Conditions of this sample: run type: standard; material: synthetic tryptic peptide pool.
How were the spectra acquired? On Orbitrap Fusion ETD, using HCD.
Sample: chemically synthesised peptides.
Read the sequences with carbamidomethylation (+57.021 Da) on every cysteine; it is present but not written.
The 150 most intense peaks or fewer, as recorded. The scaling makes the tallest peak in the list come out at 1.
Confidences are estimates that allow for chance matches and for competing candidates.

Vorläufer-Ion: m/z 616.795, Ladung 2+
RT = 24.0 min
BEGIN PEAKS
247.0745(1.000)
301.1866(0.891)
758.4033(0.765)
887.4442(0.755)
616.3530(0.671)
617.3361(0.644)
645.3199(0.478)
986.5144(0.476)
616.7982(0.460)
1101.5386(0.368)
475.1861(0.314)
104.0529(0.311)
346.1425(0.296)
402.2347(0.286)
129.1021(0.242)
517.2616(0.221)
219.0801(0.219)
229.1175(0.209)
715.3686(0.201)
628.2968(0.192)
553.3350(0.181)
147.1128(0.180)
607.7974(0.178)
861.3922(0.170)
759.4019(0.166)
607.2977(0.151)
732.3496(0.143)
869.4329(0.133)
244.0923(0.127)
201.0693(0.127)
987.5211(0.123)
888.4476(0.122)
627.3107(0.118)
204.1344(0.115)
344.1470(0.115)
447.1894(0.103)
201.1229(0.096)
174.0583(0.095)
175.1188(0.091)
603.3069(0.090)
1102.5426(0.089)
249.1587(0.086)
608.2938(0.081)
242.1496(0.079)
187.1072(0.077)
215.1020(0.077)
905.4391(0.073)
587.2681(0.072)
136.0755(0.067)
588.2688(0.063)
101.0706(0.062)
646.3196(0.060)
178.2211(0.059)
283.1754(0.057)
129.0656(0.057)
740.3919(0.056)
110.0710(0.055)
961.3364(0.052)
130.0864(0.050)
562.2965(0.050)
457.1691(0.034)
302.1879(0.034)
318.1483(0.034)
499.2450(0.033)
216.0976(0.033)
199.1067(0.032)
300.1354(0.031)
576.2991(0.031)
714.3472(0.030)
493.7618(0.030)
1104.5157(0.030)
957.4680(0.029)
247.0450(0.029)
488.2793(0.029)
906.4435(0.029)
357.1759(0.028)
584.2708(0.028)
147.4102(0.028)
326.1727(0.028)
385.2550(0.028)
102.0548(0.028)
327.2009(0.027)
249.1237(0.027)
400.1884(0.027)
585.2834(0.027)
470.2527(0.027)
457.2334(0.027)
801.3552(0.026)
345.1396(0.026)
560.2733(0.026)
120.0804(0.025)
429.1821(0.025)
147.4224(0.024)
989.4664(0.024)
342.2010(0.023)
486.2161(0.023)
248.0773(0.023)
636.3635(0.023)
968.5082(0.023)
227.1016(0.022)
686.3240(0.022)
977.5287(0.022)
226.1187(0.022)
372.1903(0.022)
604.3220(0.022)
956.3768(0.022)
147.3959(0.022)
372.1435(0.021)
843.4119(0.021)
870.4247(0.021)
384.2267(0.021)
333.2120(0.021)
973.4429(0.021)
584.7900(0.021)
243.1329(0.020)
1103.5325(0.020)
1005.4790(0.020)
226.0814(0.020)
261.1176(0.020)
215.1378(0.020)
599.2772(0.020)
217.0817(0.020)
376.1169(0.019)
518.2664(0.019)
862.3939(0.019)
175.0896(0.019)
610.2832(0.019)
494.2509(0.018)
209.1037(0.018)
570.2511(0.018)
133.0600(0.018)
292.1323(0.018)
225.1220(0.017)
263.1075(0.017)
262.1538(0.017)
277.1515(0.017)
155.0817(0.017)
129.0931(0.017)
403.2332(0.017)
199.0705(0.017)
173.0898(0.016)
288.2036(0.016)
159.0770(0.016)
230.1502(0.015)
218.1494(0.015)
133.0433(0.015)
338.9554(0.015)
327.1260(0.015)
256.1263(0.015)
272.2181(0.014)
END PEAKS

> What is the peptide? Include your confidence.
MDVEIQDTPGK
Posterior probability: 99%
Also possible: none in contention

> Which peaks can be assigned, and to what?
147.1128 (y1 +K), 204.1344 (y2 +G), 301.1866 (y3 +P), 402.2347 (y4 +T), 517.2616 (y5 +D), 645.3199 (y6 +Q), 758.4033 (y7 +I), 887.4442 (y8 +E), 986.5144 (y9 +V), 493.7618 (y9++), 1101.5386 (y10 +D), 247.0745 (b2 +MD), 346.1425 (b3 +V), 475.1861 (b4 +E), 129.1021 (y1-H2O), 130.0864 (y1-NH3), 187.1072 (y2-NH3), 283.1754 (y3-H2O), 384.2267 (y4-H2O), 627.3107 (y6-H2O), 628.2968 (y6-NH3), 740.3919 (y7-H2O), 869.4329 (y8-H2O), 870.4247 (y8-NH3), 968.5082 (y9-H2O), 219.0801 (a2), 318.1483 (a3), 447.1894 (a4), 616.7982 (precursor++), 155.0817 (PG internal), 199.0705 (DT-H2O internal), 199.1067 (TP internal), 201.1229 (VE-CO internal), 215.1020 (DV internal), 215.1378 (EI-CO internal), 216.0976 (QD-CO internal), 217.0817 (DT internal), 225.1220 (EI-H2O internal), 229.1175 (VE internal), 242.1496 (IQ internal), 243.1329 (EI internal), 244.0923 (QD internal), 256.1263 (TPG internal), 327.1260 (QDT-H2O internal), 342.2010 (VEI internal), 344.1470 (DVE internal), 345.1396 (QDT internal), 357.1759 (IQD internal), 457.2334 (DVEI internal), 486.2161 (EIQD internal), 101.0706 (imm Q), 102.0548 (imm E), 104.0529 (imm M), 248.0773 (b2 isotope), 302.1879 (y3 isotope), 403.2332 (y4 isotope), 518.2664 (y5 isotope), 646.3196 (y6 isotope), 759.4019 (y7 isotope), 888.4476 (y8 isotope), 987.5211 (y9 isotope), 1102.5426 (y10 isotope), 1103.5325 (y10 2nd isotope)

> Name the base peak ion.
Peak at m/z 247.0745, assigned b2: the first 2 residues (MD), charge 1+.

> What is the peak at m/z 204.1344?
m/z 204.1344 is assigned as y2, that is, the last 2 residues (GK), charge 1+.

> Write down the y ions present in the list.
y1, y2, y3, y4, y5, y6, y7, y8, y9 and y10.